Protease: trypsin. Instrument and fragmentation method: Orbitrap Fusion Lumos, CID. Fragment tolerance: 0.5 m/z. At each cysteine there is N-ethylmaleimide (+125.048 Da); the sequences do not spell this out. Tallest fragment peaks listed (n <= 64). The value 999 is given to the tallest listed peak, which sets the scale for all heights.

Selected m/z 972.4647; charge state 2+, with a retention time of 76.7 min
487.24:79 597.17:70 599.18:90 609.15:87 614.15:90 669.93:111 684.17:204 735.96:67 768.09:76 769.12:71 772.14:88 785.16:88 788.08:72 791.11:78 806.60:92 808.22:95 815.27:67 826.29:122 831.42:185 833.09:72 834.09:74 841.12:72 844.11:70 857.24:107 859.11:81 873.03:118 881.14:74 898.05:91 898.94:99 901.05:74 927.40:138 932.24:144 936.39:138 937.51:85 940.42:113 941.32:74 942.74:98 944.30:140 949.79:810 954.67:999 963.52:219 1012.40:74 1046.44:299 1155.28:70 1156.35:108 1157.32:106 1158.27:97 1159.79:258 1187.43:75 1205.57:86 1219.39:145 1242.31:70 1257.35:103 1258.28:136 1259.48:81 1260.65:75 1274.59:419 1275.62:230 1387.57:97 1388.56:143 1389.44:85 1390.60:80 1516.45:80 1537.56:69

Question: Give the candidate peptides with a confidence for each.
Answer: LAEENLDLNTFSYTEGK (99%)

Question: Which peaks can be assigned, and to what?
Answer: 597.17 [y5], 684.17 [y6], 785.16 [b7], 831.42 [y7], 932.24 [y8], 963.52 [prec-18^2], 1012.40 [b9], 1046.44 [y9], 1159.79 [y10], 1274.59 [y11], 1275.62 [y11 iso1], 1387.57 [y12]